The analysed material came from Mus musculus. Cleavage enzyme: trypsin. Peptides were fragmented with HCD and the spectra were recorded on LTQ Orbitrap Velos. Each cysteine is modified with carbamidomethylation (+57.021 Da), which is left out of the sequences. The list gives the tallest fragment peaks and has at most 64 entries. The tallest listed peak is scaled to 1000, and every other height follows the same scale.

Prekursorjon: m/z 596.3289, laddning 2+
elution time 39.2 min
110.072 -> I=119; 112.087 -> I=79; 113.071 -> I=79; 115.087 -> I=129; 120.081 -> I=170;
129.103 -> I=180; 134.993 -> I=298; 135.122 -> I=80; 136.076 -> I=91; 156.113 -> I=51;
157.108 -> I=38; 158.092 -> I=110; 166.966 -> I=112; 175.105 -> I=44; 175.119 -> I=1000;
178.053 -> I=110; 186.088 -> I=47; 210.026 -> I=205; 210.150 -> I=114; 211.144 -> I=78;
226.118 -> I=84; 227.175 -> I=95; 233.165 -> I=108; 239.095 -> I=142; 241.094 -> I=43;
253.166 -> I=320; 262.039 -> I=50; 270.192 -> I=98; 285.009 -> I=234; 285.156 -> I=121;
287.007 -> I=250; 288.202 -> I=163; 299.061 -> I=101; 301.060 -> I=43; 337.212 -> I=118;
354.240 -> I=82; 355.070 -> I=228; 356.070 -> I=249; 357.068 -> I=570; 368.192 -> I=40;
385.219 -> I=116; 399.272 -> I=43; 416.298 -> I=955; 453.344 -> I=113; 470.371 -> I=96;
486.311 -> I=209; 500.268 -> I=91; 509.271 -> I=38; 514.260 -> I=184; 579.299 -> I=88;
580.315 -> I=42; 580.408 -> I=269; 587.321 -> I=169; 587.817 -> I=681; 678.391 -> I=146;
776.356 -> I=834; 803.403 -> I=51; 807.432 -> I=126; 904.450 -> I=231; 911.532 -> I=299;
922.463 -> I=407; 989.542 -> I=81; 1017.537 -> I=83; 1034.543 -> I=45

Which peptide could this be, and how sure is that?
IRDEFDKLR (0.99)

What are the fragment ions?
| m/z | ion |
|---|---|
| 175.119 | y1 |
| 288.202 | y2 |
| 416.298 | y3 |
| 678.391 | y5 |
| 807.432 | y6 |
| 922.463 | y7 |
| 270.192 | b2 |
| 385.219 | b3 |
| 514.260 | b4 |
| 776.356 | b6 |
| 904.450 | b7 |
| 1017.537 | b8 |
| 509.271 | b8++ |
| 157.108 | y1-H2O |
| 158.092 | y1-NH3 |
| 399.272 | y3-NH3 |
| 253.166 | b2-NH3 |
| 368.192 | b3-NH3 |
| 500.268 | b8-H2O++ |
| 989.542 | a8 |
| 587.321 | parent-H2O++ |
| 587.817 | parent-NH3++ |
| 112.087 | imm R-NH3 |
| 120.081 | imm F |

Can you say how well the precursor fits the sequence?
Theory gives m/z 596.3277; the error is then +2.1 ppm.

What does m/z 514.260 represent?
For m/z 514.260, the assignment is b4: the first 4 residues (IRDE), charge 1+.